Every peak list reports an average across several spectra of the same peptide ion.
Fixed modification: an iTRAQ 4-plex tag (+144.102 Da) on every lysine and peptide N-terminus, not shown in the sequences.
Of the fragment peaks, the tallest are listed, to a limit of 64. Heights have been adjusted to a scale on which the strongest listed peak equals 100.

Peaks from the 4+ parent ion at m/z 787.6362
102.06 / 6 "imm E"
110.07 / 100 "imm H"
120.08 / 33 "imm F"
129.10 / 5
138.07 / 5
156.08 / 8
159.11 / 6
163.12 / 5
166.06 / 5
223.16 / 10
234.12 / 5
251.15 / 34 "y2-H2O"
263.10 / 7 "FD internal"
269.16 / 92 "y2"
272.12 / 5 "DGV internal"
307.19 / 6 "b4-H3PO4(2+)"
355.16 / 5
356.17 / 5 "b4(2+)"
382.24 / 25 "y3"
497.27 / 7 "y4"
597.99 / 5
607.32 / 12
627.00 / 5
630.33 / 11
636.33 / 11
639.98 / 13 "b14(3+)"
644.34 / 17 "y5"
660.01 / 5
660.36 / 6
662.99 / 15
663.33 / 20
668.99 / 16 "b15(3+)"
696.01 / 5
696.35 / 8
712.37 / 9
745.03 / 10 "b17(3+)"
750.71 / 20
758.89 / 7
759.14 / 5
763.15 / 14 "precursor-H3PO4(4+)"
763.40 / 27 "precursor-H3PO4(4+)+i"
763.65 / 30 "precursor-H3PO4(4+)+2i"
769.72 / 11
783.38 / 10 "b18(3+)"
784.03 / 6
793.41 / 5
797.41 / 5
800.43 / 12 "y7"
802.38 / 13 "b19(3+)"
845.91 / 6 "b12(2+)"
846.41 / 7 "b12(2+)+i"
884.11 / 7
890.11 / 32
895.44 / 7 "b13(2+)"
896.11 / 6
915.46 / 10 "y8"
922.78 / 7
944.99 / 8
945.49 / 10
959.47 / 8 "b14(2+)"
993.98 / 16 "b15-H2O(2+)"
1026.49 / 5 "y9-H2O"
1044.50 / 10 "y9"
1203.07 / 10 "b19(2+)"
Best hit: RS[+79.9663]SRPPEIREEEVQSVEDGVFDIHL
Certainty: 0.60
Lower-ranked matches: RSS[+79.9663]RPPEIREEEVQSVEDGVFDIHL 0.35
Same sequence; the site is what is uncertain.
Source protein: RAS guanyl-releasing protein 2 (Rasgrp2, Q9QUG9)
Location: 584-608

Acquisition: In terms of species, the sample is from Mus musculus. The spectra were recorded with HCD fragmentation.